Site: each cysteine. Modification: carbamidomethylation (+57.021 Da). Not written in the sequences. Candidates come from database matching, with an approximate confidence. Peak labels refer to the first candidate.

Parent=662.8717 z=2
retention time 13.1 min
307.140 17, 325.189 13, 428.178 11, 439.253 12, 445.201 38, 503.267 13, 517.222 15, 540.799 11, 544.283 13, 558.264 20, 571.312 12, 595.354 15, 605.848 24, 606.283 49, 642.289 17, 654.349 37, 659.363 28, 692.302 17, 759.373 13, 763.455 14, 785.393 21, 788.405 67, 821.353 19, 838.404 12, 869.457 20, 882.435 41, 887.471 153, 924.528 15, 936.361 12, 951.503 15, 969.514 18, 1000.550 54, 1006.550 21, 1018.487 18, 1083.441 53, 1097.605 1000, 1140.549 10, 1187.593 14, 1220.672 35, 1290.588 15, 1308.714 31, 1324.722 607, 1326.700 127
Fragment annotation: 307.140 y2 | 325.189 b3 | 439.253 PLVE internal | 503.267 y4 | 540.799 y9-NH3++ | 595.354 PLVER internal | 605.848 y10++ | 654.349 parent-NH3++ | 659.363 y5 | 788.405 y6 | 869.457 y7-H2O | 887.471 y7 | 1000.550 y8 | 1097.605 y9
Peptide call: NLPLVERPVCK, high
Modified residues: only the fixed ones
Mass error: -3.4 ppm
Explained intensity: 53%
Cleavages seen: 8 of 10
From protein: Prothrombin (F2, P00735)
Protein positions: 530-540
Species: Bos taurus
Precursor neutral mass: 1323.729 Da

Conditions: Proteins were proteolysed with trypsin. Tandem mass spectra were obtained on timsTOF Pro.